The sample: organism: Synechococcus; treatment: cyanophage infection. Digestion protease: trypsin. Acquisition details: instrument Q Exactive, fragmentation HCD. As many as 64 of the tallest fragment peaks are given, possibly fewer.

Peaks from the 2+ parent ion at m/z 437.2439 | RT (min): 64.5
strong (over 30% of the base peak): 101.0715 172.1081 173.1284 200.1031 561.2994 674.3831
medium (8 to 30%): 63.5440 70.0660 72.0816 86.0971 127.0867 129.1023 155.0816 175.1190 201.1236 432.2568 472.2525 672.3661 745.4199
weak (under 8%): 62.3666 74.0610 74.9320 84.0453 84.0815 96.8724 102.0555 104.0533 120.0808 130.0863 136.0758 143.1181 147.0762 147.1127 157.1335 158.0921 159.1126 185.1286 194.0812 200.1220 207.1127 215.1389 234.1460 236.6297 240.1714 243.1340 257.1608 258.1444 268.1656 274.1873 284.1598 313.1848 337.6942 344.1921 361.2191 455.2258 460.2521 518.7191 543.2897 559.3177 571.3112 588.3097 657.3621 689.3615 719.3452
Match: (+57.02)-AALEASVR, 85% / anything else, 15%
Formula: C36H64N12O13 | Calculated mass: 872.4716 Da | Matched intensity: 73% | Backbone bonds with an ion: 7 of 7 | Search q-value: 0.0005 | Measured neutral mass: 872.473 Da
Peak identities: V immonium at 72.0816; E-H2O immonium at 84.0453; L/I immonium at 86.0971; a1 at 101.0715; E immonium at 102.0555; internal AL-CO at 157.1335; y1-NH3 at 158.0921; a2 at 172.1081; y1 at 175.1190; internal AL at 185.1286; b2 at 200.1031; internal LE-CO at 215.1389; internal LE at 243.1340; y2-NH3 at 257.1608; internal ASV at 258.1444; y2 at 274.1873; b3 at 313.1848; y6++ at 337.6942; y3-NH3 at 344.1921; y3 at 361.2191; y4 at 432.2568; y5-H2O at 543.2897; y5 at 561.2994; y6-NH3 at 657.3621; y6 at 674.3831; y7 at 745.4199